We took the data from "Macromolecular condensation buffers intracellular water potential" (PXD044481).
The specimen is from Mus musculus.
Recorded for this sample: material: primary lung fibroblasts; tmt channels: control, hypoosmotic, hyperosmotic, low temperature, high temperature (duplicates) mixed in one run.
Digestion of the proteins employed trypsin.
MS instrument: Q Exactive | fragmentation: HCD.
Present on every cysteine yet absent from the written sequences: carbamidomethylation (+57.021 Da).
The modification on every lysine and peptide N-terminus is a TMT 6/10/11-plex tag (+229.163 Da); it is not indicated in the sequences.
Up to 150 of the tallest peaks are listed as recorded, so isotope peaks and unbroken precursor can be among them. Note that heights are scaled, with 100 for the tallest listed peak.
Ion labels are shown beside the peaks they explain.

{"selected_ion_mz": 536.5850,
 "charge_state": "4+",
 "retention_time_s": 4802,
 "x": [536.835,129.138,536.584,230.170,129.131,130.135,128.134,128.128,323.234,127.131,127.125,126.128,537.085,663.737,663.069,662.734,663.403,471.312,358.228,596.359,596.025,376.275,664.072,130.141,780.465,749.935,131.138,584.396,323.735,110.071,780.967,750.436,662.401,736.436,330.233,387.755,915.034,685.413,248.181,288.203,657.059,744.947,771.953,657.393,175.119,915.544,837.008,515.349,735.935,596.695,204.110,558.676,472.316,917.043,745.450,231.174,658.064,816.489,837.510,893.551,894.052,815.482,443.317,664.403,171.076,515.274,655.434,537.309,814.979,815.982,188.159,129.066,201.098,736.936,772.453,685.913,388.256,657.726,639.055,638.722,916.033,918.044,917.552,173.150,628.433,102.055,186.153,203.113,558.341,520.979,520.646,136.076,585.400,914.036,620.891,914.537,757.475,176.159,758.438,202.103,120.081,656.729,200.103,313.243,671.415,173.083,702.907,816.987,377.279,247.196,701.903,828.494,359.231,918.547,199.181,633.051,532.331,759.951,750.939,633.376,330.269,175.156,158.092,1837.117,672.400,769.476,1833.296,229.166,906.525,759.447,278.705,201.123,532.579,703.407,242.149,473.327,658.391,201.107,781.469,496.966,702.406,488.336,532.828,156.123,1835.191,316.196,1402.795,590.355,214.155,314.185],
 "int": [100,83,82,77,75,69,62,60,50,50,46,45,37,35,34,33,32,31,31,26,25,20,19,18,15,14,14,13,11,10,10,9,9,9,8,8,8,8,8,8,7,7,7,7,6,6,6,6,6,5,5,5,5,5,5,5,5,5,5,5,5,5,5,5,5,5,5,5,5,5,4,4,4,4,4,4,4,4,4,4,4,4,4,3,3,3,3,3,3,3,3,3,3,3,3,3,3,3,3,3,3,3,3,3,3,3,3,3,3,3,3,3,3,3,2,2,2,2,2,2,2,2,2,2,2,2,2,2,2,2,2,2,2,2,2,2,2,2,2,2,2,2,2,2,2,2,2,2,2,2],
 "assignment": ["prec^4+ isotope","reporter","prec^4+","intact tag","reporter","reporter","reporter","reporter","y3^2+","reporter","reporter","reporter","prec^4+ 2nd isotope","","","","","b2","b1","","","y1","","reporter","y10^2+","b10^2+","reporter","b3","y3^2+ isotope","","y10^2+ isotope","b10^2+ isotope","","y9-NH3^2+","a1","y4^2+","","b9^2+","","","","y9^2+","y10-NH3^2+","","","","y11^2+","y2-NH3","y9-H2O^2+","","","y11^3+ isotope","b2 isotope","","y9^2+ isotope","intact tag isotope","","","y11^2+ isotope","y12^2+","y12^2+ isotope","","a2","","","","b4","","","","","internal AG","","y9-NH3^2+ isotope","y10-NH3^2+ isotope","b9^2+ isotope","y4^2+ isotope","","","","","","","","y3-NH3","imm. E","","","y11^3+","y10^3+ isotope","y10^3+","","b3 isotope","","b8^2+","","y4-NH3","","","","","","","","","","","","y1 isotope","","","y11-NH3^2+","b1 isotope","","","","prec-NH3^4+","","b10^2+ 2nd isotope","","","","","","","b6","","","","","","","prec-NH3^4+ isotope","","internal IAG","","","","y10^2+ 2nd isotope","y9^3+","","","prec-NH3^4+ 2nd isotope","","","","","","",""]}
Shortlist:
- QLIAGGNKEELRK (99%)
Modified residues: only the fixed ones
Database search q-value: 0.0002
From protein: Phosphopentomutase (Pgm2, Q7TSV4)
Taxon: Mus musculus
Stretches of unproven order: N7-K8, L11-R12